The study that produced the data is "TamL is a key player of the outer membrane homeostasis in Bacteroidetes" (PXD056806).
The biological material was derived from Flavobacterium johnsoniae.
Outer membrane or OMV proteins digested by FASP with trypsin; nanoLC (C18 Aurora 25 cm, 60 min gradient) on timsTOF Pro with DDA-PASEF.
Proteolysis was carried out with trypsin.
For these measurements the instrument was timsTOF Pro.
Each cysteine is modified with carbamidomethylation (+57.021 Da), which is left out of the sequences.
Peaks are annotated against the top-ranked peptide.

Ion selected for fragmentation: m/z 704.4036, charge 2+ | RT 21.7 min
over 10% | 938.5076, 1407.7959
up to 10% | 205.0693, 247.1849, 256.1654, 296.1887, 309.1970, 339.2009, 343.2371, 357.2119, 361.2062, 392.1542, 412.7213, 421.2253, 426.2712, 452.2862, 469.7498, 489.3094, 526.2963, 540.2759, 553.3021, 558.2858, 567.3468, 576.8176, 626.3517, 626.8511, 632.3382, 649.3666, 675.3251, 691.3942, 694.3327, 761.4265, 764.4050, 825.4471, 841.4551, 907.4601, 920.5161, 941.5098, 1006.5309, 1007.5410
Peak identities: 361.2062 [y(3) +DVK], 489.3094 [y(4) +K], 841.4551 [y(8)], 421.2253 [y(8)^2+], 938.5076 [y(9) +P], 469.7498 [y(9)^2+], 526.2963 [y(10)^2+ +L], 576.8176 [y(11)^2+ +T], 626.3517 [y(12)^2+ +V], 256.1654 [b(3) +GVV], 357.2119 [b(4) +T], 567.3468 [b(6) +LP], 761.4265 [b(8) +HG], 412.7213 [y(8)-NH3^2+], 339.2009 [b(4)-H2O], 452.2862 [b(5)-H2O], 1407.7959 [parent]
Candidate: GVVTLPHGTGKDVK
Reliability: 99%
Other candidates: none found
Mods: none; Precursor error: +3.2 ppm; Matched intensity: 80%; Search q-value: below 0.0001; Source protein: Large ribosomal subunit protein uL1 (rplA, A5FIJ0); Residues: 61-74; Species: Flavobacterium johnsoniae; Measured neutral mass: 1406.793 Da; Residues whose order the peaks leave open: G1-V2, H7-G8, T9-G10, D12-K14